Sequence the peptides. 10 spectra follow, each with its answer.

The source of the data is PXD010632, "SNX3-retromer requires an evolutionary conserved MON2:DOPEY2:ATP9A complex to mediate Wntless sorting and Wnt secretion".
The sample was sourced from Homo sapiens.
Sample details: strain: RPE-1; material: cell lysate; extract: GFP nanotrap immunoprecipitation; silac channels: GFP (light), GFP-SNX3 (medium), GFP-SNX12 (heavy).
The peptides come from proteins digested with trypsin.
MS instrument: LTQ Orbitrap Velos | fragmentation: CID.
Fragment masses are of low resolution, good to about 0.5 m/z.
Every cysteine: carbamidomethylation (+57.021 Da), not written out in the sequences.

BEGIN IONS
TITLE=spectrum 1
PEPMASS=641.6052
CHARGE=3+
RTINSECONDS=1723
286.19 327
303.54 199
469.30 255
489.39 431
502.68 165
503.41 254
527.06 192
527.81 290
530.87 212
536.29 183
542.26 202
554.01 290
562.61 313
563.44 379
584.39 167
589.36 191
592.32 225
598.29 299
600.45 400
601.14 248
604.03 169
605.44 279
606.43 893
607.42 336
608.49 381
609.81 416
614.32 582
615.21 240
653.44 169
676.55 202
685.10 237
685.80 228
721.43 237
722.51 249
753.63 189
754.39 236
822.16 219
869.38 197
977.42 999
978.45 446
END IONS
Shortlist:
- SEEAHAEDSVM[+15.9949]DHHFR[+10.0083]	near certain, 99%
Modified residues: oxidation on M11 and a heavy SILAC label on R16
Chemical formula: C72[13C]6H113N21[15N]4O30S
Explained intensity: 25%
Precursor neutral mass: 1921.794 Da
Stretches of unproven order: S1-E7, S9-M11, H14-R16
Peak labels: 606.43 [y4]; 607.42 [y4 isotope]; 527.81 [y8++]; 469.30 [y3]; 721.43 [y5]; 754.39 [b7]; 676.55 [y11-H2O++]; 869.38 [b8]; 589.36 [y4-NH3]; 536.29 [b5-H2O]

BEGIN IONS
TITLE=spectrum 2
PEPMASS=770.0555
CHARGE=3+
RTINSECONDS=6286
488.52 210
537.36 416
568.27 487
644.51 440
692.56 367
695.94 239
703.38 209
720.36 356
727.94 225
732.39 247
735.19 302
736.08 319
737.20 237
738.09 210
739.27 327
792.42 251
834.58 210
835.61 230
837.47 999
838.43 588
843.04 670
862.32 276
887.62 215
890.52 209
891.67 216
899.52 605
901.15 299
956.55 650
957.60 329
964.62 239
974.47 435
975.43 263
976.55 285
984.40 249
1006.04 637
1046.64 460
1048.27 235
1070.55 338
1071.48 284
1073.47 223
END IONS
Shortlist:
- APEVNLNAPDVDVHGPDWNLK[+8.0142]	near certain, 99%
Modified residues: a heavy SILAC label on K21
Chemical formula: C96[13C]6H154N26[15N]2O33
Explained intensity: 54%
Precursor neutral mass: 2307.145 Da
Stretches of unproven order: A1-P2, N7-D10, V11-D12, G15-D17, W18-K21
Peak labels: 837.47 [y7]; 843.04 [y15++]; 956.55 [y17++]; 1006.04 [y18++]; 899.52 [y16++]; 838.43 [y7 isotope]; 568.27 [y4]; 644.51 [y11++]; 974.47 [y8]; 537.36 [y9++]; 720.36 [b7-H2O]; 1070.55 [y19++]; 975.43 [y8 isotope]; 792.42 [b8-NH3]; 1073.47 [y9]; 890.52 [y16-H2O++]

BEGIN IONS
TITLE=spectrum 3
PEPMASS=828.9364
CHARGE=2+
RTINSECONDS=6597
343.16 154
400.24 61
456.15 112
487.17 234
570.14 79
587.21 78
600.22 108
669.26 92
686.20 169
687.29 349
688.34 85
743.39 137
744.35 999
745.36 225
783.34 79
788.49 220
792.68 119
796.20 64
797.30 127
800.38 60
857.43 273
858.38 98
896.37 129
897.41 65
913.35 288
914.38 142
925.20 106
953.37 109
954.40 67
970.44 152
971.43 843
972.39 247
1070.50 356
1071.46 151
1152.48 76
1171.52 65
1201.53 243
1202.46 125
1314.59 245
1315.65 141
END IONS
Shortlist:
- NEVLMVNIGSLSTGGR[+10.0083]	near certain, 99%
Modified residues: a heavy SILAC label on R16
Chemical formula: C62[13C]6H119N17[15N]4O24S
Explained intensity: 88%
Precursor neutral mass: 1655.858 Da
Stretches of unproven order: N1-V3, T13-R16
Peak labels: 744.35 [y8]; 971.43 [y10]; 1070.50 [y11]; 687.29 [y7]; 913.35 [b8]; 857.43 [y9]; 972.39 [y10 isotope]; 1314.59 [y13]; 1201.53 [y12]; 487.17 [y5]; 745.36 [y8 isotope]; 686.20 [b6]; 343.16 [b3]; 970.44 [b9]; 1071.46 [y11 isotope]; 914.38 [b8 isotope]; 1315.65 [y13 isotope]; 896.37 [b8-NH3]; 1202.46 [y12 isotope]; 456.15 [b4]; 953.37 [b9-NH3]; 600.22 [y6]; 858.38 [y9 isotope]; 669.26 [b6-NH3 or y7-H2O]; 688.34 [y7 isotope]; 570.14 [b5-NH3]; 783.34 [b7-NH3]; 587.21 [b5]; 1152.48 [b11-H2O]; 897.41 [b8-NH3 isotope]; 400.24 [y4]; 800.38 [b7]

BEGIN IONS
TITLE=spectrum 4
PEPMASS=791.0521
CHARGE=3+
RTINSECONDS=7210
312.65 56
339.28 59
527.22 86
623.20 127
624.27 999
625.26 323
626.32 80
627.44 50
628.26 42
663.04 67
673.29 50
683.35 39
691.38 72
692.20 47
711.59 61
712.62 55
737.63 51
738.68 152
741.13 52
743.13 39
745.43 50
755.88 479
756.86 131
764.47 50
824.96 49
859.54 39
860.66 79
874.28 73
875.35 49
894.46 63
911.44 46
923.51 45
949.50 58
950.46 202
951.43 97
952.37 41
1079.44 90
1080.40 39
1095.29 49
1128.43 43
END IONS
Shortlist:
- QK[+8.0142]DFLDGVYAFEYYPSTPGR[+10.0083]	very likely, 90%
Modified residues: a heavy SILAC label on K2 and a heavy SILAC label on R20
Chemical formula: C98[13C]12H153N19[15N]6O33
Explained intensity: 53%
Precursor neutral mass: 2370.134 Da
Stretches of unproven order: Q1-V8, Y9-F11, P15-T17, P18-R20
Peak labels: 624.27 [y6]; 625.26 [y6 isotope]; 950.46 [y8]; 623.20 [b5-NH3]; 951.43 [y8 isotope]; 1079.44 [y9]; 527.22 [y5 or b4]; 874.28 [b14++]; 894.46 [b8-NH3]; 339.28 [y3]; 312.65 [y6++]; 911.44 [b8]; 1080.40 [y9 isotope]

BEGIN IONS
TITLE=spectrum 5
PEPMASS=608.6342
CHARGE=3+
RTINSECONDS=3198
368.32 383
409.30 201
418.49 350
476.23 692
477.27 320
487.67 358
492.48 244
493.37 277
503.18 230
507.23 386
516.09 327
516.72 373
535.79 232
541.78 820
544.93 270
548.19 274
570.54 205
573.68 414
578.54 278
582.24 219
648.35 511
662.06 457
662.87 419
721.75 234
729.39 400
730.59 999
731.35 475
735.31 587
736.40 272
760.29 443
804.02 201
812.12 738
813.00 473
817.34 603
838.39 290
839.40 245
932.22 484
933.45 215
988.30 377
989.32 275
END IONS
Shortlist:
- SLYHDISGDTSGDYR[+6.0201]K[+4.0251]	near certain, 99%
Modified residues: a heavy SILAC label on R15 and a SILAC label on K16
Chemical formula: C71[13C]6H112[2H]4N22O29
Explained intensity: 42%
Precursor neutral mass: 1822.881 Da
Stretches of unproven order: S1-L2, D5-I6, S7-D9, G12-D13, Y14-K16
Peak labels: 730.59 [y13++]; 812.12 [y14++]; 476.23 [y3]; 735.31 [y6]; 648.35 [y5]; 662.06 [y12++]; 729.39 [b6]; 368.32 [y6++]; 988.30 [b9]; 487.67 [y13+++]; 989.32 [b9 isotope]; 548.19 [y10++]; 736.40 [y6 isotope]; 721.75 [y13-H2O++]

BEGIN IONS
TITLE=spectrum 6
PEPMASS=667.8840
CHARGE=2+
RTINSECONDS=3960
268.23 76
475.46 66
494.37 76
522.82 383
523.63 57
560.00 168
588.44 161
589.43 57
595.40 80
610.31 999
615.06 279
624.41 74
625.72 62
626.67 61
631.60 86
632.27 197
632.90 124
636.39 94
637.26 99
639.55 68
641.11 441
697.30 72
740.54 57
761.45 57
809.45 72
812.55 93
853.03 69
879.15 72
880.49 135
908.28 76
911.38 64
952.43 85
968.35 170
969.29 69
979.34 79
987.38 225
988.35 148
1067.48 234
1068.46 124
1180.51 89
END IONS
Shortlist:
- DMR[+10.0083]QTVAVGVIK[+8.0142]	near certain, 99%
Modified residues: a heavy SILAC label on R3 and a heavy SILAC label on K12
Chemical formula: C44[13C]12H101N11[15N]6O17S
Explained intensity: 35%
Precursor neutral mass: 1333.753 Da
Stretches of unproven order: M2-A7
Peak labels: 610.31 [y11++]; 1067.48 [b10]; 968.35 [b9]; 1068.46 [b10 isotope]; 812.55 [b7]; 1180.51 [b11]; 268.23 [y2]; 624.41 [b5-H2O]; 969.29 [b9 isotope]; 911.38 [b8]

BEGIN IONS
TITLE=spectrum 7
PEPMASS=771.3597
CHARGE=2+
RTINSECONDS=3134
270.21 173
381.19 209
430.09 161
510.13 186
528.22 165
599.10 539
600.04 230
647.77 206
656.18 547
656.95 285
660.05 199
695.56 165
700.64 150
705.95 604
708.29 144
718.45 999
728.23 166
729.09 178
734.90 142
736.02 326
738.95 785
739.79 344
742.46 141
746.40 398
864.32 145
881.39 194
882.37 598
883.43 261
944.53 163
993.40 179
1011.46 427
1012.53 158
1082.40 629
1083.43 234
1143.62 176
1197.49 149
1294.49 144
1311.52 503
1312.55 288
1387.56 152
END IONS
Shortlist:
- MVNDAEK[+8.0142]FAEEDK[+8.0142]	near certain, 99%
Modified residues: a heavy SILAC label on K7 and a heavy SILAC label on K13
Chemical formula: C52[13C]12H100N12[15N]4O25S
Explained intensity: 63%
Precursor neutral mass: 1540.705 Da
Stretches of unproven order: none
Peak labels: 1082.40 [y9]; 705.95 [y12++]; 882.37 [y7]; 656.18 [y11++]; 599.10 [y5]; 1311.52 [y11]; 1011.46 [y8]; 746.40 [y6]; 1312.55 [y11 isotope]; 883.43 [y7 isotope]; 1083.43 [y9 isotope]; 600.04 [y5 isotope]; 381.19 [y3-H2O]; 660.05 [b6]; 510.13 [y4-H2O]; 993.40 [y8-H2O]; 1143.62 [b10]; 270.21 [y2]; 728.23 [y6-H2O]; 528.22 [y4]; 1012.53 [y8 isotope]; 1387.56 [b12]; 1197.49 [y10]; 864.32 [y7-H2O]; 1294.49 [y11-NH3]

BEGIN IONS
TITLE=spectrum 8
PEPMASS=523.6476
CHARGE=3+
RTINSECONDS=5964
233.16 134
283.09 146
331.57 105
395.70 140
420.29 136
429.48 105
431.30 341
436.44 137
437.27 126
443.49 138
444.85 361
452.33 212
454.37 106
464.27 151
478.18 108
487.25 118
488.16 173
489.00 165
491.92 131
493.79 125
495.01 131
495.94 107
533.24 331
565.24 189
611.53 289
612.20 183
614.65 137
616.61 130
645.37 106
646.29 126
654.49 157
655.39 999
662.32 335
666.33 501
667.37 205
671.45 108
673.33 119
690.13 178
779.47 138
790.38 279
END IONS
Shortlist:
- R[+6.0201]GLSIEQLTTLAEK[+4.0251]	near certain, 99%
Modified residues: a heavy SILAC label on R1 and a SILAC label on K14
Chemical formula: C61[13C]6H115[2H]4N19O23
Explained intensity: 39%
Precursor neutral mass: 1567.921 Da
Stretches of unproven order: R1-S4, L11-K14
Peak labels: 666.33 [y6]; 662.32 [b6]; 533.24 [b5]; 790.38 [b7]; 452.33 [b8++]; 667.37 [y6 isotope]; 565.24 [y5]; 464.27 [y4]; 283.09 [y5++]; 395.70 [b7++]; 779.47 [y7]; 420.29 [b4]; 493.79 [b9-H2O++]; 454.37 [y8++]; 645.37 [b12++ or b6-NH3]

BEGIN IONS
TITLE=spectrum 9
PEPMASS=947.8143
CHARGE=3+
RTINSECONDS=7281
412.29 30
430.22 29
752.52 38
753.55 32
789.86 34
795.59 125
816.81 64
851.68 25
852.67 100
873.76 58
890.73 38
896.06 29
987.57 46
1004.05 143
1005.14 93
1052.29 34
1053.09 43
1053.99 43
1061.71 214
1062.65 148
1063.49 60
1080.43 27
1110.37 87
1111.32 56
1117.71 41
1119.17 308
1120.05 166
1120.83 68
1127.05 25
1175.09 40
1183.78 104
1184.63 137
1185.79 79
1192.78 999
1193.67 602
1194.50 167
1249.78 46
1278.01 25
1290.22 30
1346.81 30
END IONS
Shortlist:
- GDDGIFDDNFIEER[+6.0201]K[+4.0251]QGLEQFINK[+4.0251]	very likely, 90%
Modified residues: a heavy SILAC label on R14, a SILAC label on K15 and a SILAC label on K24
Chemical formula: C118[13C]6H179[2H]8N33O43
Explained intensity: 49%
Precursor neutral mass: 2840.421 Da
Stretches of unproven order: G1-D2, G4-I5, N9-F10, I11-E12, E13-K15, Q16-K24
Peak labels: 1192.78 [y19++]; 1119.17 [y18++]; 1061.71 [y17++]; 1004.05 [y16++]; 795.59 [y19+++]; 1183.78 [y19-H2O++]; 1110.37 [y18-H2O++]; 873.76 [y14++]; 890.73 [y22+++]; 752.52 [y12++]; 430.22 [a5]; 1080.43 [y9]; 1278.01 [y21++]

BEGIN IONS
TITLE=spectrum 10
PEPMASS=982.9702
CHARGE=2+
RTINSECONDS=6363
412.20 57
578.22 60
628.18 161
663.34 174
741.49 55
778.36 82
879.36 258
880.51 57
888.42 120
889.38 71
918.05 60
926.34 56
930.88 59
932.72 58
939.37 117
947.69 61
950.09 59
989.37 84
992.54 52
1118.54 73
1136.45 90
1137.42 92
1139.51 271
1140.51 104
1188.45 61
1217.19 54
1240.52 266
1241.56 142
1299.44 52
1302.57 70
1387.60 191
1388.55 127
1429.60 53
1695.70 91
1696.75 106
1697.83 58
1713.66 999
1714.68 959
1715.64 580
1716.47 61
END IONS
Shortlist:
- IGDEYFTFITDCK[+8.0142]DPK[+8.0142]	near certain, 99%
Modified residues: a heavy SILAC label on K13 and a heavy SILAC label on K16
Chemical formula: C76[13C]12H129N15[15N]4O29S
Explained intensity: 66%
Precursor neutral mass: 1963.926 Da
Stretches of unproven order: G2-Y5, C12-D14, P15-K16
Peak labels: 1713.66 [b14]; 1714.68 [b14 isotope]; 1139.51 [y9]; 1240.52 [y10]; 879.36 [y7]; 1387.60 [y11]; 663.34 [y5]; 1241.56 [y10 isotope]; 1388.55 [y11 isotope]; 1696.75 [b14-NH3]; 1140.51 [y9 isotope]; 1695.70 [b14-H2O]; 778.36 [y6]; 1302.57 [b11]; 578.22 [b5]; 1697.83 [b14-NH3 isotope]; 880.51 [y7 isotope]; 926.34 [y15++]; 992.54 [y8]